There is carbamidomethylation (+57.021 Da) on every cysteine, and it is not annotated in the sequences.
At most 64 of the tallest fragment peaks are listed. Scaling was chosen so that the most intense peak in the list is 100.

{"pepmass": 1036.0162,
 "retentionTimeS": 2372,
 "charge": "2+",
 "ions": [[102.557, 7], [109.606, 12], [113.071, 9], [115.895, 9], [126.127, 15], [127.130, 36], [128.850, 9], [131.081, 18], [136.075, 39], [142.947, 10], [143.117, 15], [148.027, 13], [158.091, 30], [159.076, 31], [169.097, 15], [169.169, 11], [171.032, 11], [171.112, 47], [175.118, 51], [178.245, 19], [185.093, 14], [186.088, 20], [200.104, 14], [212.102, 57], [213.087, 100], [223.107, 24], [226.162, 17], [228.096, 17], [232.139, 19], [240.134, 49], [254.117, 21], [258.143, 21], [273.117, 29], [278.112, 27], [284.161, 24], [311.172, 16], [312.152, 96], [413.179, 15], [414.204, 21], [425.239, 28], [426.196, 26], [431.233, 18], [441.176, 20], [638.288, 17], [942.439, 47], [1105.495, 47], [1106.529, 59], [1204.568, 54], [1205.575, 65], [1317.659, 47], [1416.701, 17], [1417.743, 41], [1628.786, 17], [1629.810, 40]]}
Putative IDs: {"VASANPDVIVYGGYYAQAGR": 0.99}
Modified residues: none
Precursor error: +0.4 ppm
Intensity explained: 53%
From protein: Branched-chain amino acid ABC transporter substrate-binding protein (KCV87_27765, A0AA45L4U3)
Location: 229-248
Organism: Actinosynnema pretiosum
Neutral mass: 2070.018 Da
Annotation: 136.075 = imm(Y); 143.117 = a2; 158.091 = y1-NH3; 171.112 = b2; 175.118 = y1; 232.139 = y2; 240.134 = b3-H2O; 258.143 = b3; 273.117 = int SAN; 278.112 = int YGG; 311.172 = b4-H2O; 312.152 = int PDV; 414.204 = y4-NH3; 425.239 = int PDVI; 426.196 = b5-NH3; 431.233 = y4; 441.176 = int YGGY; 942.439 = y9; 1105.495 = y10; 1204.568 = y11; 1205.575 = y11 M+1; 1317.659 = y12; 1628.786 = y15

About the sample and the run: Sample species: Actinosynnema pretiosum. Recorded for this sample: strain: ATCC 31280; material: mycelium cell lysate; genotype: wild type; extract: photoaffinity probe pull-down, streptavidin enrichment; tmt mix: dead-YNE control probe (126) and QG-YNE AP-3 probe (127). Proteolysis was carried out with trypsin. Run on Orbitrap Fusion Lumos, fragmented with HCD.